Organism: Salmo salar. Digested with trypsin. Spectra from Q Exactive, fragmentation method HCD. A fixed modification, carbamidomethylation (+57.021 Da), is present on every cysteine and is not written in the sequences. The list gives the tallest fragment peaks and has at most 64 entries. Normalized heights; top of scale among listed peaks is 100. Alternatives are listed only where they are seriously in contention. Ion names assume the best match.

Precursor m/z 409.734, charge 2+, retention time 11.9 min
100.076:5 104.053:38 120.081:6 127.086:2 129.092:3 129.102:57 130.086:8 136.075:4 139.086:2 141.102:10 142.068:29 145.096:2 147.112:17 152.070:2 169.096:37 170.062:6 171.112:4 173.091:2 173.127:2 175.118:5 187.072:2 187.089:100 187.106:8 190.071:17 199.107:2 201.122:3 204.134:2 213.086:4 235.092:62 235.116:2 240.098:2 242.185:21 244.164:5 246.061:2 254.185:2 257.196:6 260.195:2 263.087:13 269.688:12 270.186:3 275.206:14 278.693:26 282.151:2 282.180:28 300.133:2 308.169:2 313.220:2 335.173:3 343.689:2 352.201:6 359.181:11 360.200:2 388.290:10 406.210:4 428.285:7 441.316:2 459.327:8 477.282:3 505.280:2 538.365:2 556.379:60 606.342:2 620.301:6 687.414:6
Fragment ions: 147.112 [y1]; 275.206 [y2]; 388.290 [y3]; 459.327 [y4]; 556.379 [y5]; 278.693 [y5^2]; 687.414 [y6]; 263.087 [b2]; 129.102 [y1-H2O]; 130.086 [y1-NH3]; 257.196 [y2-H2O]; 441.316 [y4-H2O]; 235.092 [a2]; 282.180 [internal PAL]; 313.220 [internal ALK]; 104.053 [immonium M]
Suggested sequence: MMPALKK, confident, 99%
Modified residues: none; Calculated monoisotopic mass: 817.4554 Da; Intensity explained: 50%; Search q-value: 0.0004; Residues whose order the peaks leave open: none
Another precursor seems to contribute: TPDVAMGK (2+), giving 199.107 [b2]; 204.134 [y2]; 335.173 [y3]; 406.210 [y4]; 505.280 [y5]; 620.301 [y6]